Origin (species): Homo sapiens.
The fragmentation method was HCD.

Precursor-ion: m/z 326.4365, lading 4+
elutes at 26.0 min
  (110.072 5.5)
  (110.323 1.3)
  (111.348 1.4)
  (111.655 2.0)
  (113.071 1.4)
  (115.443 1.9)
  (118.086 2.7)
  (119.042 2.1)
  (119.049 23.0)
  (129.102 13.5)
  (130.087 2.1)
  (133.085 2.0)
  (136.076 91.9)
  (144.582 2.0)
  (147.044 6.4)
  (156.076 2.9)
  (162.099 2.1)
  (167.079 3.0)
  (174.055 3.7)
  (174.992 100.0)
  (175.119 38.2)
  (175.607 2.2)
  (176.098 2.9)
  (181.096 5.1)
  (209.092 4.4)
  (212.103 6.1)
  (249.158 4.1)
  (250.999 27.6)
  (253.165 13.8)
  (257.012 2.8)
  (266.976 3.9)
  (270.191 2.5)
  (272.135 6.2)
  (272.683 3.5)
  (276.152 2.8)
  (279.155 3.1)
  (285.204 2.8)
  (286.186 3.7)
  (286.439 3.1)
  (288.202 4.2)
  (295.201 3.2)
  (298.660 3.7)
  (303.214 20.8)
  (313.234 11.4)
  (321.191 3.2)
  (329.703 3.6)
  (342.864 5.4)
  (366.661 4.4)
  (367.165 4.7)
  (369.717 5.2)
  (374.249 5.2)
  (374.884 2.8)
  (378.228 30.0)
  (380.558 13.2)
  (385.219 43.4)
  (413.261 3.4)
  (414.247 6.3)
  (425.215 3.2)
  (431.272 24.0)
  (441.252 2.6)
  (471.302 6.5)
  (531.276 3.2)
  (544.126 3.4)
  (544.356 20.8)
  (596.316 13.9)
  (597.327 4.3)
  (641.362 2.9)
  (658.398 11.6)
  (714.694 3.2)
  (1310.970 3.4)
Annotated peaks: 175.119 [y1 +R]; 303.214 [y2 +K]; 431.272 [y3 +Q]; 544.356 [y4 +L]; 272.683 [y4²⁺]; 658.398 [y5 +N]; 329.703 [y5²⁺]; 378.228 [y6²⁺ +P]; 342.864 [y8³⁺ +RD]; 380.558 [y9³⁺ +L]; 285.204 [y2-H2O]; 286.186 [y2-NH3]; 413.261 [y3-H2O]; 414.247 [y3-NH3]; 321.191 [y5-NH3²⁺]; 369.717 [y6-NH3²⁺]; 249.158 [a2]; 212.103 [internal PN]; 270.191 [internal LR]; 272.135 [internal RD]; 385.219 [internal LRD]; 136.076 [imm Y]
Putative peptide: YLRDPNLQKR
ID confidence: firm, 99%
Modified residues: none; Precursor mass error: -2.7 ppm; Organism: Homo sapiens; Residues whose order the peaks leave open: R3-D4